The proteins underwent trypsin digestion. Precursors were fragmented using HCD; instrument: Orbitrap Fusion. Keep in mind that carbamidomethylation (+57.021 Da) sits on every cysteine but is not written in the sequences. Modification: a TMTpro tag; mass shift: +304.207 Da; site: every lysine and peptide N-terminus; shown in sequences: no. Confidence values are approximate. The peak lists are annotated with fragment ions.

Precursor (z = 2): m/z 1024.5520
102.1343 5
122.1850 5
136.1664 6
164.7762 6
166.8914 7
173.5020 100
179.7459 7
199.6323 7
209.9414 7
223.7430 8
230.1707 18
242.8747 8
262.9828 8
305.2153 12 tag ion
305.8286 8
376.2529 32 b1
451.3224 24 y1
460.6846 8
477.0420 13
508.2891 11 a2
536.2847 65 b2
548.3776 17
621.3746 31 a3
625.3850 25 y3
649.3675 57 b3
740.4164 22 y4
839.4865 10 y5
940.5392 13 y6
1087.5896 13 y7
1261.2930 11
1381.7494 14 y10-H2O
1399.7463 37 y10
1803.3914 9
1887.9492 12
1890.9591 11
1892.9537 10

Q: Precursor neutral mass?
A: By the relation M = (m/z − 1.00728) × 2, M is 2047.089 Da.

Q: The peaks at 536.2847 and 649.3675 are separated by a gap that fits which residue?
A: The step is 113.0828; leucine or isoleucine (L/I) has residue mass 113.0841 and matches it.

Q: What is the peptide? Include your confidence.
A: ACIPQSFTVDSSK, probability 0.99

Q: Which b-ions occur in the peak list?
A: b1, b2 and b3.

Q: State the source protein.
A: Filamin-B (Flnb, Q80X90), residues 1437 to 1449.

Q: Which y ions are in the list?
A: y1, y3, y4, y5, y6, y7 and y10.

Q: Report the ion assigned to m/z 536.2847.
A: The peak at m/z 536.2847 belongs to b2, i.e. the first 2 residues (AC), charge 1+.